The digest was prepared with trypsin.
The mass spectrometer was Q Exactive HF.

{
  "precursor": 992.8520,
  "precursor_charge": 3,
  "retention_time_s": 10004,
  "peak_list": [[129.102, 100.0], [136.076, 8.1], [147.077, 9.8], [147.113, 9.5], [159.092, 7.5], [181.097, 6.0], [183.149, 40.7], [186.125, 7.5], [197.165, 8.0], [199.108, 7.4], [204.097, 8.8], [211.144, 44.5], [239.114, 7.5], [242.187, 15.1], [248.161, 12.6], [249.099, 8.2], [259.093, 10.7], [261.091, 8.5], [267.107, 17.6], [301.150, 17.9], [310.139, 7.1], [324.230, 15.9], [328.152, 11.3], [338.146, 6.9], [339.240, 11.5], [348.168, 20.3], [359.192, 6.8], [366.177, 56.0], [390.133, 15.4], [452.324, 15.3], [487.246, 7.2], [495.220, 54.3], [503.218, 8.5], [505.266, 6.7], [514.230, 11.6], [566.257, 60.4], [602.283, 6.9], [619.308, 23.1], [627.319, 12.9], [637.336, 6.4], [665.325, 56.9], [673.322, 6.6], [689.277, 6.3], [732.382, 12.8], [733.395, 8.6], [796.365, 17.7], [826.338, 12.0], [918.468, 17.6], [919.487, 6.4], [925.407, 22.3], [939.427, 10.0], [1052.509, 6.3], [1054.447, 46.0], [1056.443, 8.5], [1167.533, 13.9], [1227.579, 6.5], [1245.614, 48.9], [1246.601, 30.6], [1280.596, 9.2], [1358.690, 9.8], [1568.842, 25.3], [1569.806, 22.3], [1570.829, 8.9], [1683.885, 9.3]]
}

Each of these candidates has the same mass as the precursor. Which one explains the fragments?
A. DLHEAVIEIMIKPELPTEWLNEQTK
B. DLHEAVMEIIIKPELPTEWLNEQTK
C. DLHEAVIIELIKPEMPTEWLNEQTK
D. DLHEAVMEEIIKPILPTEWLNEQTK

D. Matching the b and y ions to the spectrum gives 12 for A, 14 for B, 11 for C and 17 for D.

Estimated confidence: confident, 99%
Fragment annotation:
y1 +K: 147.113
y2 +T: 248.161
y4 +EQ: 505.266
y5 +N: 619.308
y6 +L: 732.382
y7 +W: 918.468
y10 +PTE: 1245.614
y11 +L: 1358.690
y13 +PI: 1568.842
b3 +DLH: 366.177
b4 +E: 495.220
b5 +A: 566.257
b6 +V: 665.325
b7 +M: 796.365
b8 +E: 925.407
b9 +E: 1054.447
b10 +I: 1167.533
y1-H2O: 129.102
y3-NH3: 359.192
y4-H2O: 487.246
y5-NH3: 602.283
y5-H2O²⁺: 301.150
b3-H2O: 348.168
int. PT-H2O: 181.097
int. PI-CO: 183.149
int. PT: 199.108
int. PI: 211.144
int. HE-CO: 239.114
int. IK: 242.187
int. HE-H2O: 249.099
int. EE: 259.093
int. ME: 261.091
int. HE: 267.107
int. PTE-H2O: 310.139
int. PIL: 324.230
int. PTE: 328.152
int. HEA: 338.146
int. IKP: 339.240
int. MEE: 390.133
int. IIKP: 452.324
int. MEEI: 503.218
int. PTEW: 514.230
imm W: 159.092